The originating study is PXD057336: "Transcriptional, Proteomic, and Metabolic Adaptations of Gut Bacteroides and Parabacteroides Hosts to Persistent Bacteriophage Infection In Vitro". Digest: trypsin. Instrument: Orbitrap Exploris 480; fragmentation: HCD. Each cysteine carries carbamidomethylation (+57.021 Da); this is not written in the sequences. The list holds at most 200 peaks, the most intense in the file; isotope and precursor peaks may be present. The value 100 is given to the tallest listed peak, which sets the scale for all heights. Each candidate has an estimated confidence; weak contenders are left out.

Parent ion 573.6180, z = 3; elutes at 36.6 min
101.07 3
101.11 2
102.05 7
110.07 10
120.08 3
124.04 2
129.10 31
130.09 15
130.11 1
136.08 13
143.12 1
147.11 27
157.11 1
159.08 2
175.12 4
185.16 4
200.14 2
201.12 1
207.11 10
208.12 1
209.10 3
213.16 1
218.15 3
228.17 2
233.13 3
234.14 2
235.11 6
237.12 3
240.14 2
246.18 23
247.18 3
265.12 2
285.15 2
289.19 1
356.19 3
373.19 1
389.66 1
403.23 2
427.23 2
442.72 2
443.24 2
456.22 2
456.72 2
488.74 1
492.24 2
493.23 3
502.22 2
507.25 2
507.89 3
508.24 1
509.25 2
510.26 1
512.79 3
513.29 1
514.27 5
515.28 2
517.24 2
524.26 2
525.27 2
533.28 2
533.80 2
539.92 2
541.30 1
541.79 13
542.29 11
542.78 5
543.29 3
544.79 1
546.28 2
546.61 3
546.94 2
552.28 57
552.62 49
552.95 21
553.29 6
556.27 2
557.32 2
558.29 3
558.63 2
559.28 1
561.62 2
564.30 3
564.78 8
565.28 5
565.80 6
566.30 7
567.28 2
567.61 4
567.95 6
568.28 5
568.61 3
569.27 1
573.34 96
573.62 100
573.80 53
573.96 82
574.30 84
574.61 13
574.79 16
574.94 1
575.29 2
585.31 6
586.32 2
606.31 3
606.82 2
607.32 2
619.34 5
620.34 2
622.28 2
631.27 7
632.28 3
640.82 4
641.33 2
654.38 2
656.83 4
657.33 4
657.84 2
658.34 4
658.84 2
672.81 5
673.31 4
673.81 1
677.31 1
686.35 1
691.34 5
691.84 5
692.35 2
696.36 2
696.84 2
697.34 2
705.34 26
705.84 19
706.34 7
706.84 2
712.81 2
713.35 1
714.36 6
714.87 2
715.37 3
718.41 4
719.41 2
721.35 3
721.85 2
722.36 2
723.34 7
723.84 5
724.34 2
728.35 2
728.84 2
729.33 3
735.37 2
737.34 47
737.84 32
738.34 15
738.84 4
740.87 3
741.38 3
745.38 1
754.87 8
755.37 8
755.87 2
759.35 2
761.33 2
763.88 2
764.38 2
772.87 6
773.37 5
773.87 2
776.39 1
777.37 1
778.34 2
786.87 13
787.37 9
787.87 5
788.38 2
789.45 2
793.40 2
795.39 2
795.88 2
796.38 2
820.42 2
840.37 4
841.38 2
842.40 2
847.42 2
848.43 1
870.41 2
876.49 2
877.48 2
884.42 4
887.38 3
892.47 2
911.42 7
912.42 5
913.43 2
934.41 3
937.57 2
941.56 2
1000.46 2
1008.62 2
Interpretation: RSEEEM[Oxidation]PARIEEVK
Est. probability: 70%
Not ruled out: RSEEEM[Oxidation]PARLEEVK, 20%
Matched peaks (top candidate): 101.11 Imm-K, 102.05 Imm-E, 129.10 y1-18, 130.09 y1-17, 130.11 y1-18 13C, 147.11 y1, 228.17 y2-18, 246.18 y2, 247.18 y2 13C, 373.19 b3, 389.66 b6^2, 502.22 b4, 512.79 y9-64^2, 513.29 y9-64^2 13C, 544.79 y9^2, 552.28 prec-64^3, 552.62 prec-64^3 13C, 552.95 prec-64^3 13C2, 553.29 prec-64^3 13C3, 567.61 prec-18^3, 567.95 prec-17^3, 568.28 prec-17^3 13C, 568.61 prec-17^3 13C2, 631.27 b5, 672.81 b11^2, 673.31 b11^2 13C, 673.81 b11^2 13C2, 696.36 PARIEE internal, 737.34 b12^2, 737.84 b12^2 13C, 738.34 b12^2 13C2, 738.84 b12^2 13C3, 772.87 y13-18^2, 773.37 y13-18^2 13C, 786.87 b13^2, 787.37 b13^2 13C, 787.87 b13^2 13C2
Likely interfering peptide: RTANAAEQSAVSVNTAK/3 at m/z 573.30, with 218.15 y2, 443.24 b4, 514.27 b5, 585.31 b6, 619.34 y6, 714.36 b7, 789.45 y8